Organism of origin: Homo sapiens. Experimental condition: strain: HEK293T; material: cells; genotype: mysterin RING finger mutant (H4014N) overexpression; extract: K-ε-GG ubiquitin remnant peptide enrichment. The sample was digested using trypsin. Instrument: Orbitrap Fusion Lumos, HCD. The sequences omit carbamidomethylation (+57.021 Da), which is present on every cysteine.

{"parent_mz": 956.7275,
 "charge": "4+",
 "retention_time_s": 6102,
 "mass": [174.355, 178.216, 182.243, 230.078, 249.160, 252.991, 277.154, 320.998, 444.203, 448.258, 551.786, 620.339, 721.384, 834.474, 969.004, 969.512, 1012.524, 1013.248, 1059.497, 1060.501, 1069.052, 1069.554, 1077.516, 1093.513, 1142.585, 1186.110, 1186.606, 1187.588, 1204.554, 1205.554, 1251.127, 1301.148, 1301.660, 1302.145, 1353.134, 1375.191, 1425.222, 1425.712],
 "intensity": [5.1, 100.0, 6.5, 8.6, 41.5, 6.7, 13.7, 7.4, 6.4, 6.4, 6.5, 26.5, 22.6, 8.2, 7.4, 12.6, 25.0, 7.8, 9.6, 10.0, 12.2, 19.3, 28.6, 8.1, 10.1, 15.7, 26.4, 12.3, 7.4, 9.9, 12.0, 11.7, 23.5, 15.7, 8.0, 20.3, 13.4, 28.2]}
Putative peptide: YIENLDNITFTESFLSSK(gg)DHGGFLFITPTFQK, 0.90
Modifications: a diglycine remnant of ubiquitin on K18 | Chemical formula: C177H259N41O54 | Precursor mass error: +0.7 ppm | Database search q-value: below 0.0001 | Source protein: Zinc finger FYVE domain-containing protein 16 (ZFYVE16, Q7Z3T8) | Position in protein: 1130-1161 | Order taken from the database: Y1-I2, E3-I8, T9-F10, T11-E12, S17-F25, P28-K32
Peak identities:
- a(2), 249.160
- b(2), 277.154
- y(5), 620.339
- y(6), 721.384
- y(7), 834.474
- y(16)++, 969.004
- y(16)++ iso1, 969.512
- y(17)++, 1012.524
- b(9)-NH3, 1059.497
- b(9)-NH3 iso1, 1060.501
- y(18)++, 1069.052
- y(18)++ iso1, 1069.554
- y(19)++, 1142.585
- y(20)++, 1186.110
- y(20)++ iso1, 1186.606
- y(22)++, 1301.148
- y(22)++ iso1, 1301.660
- y(24)++, 1425.222
- y(24)++ iso1, 1425.712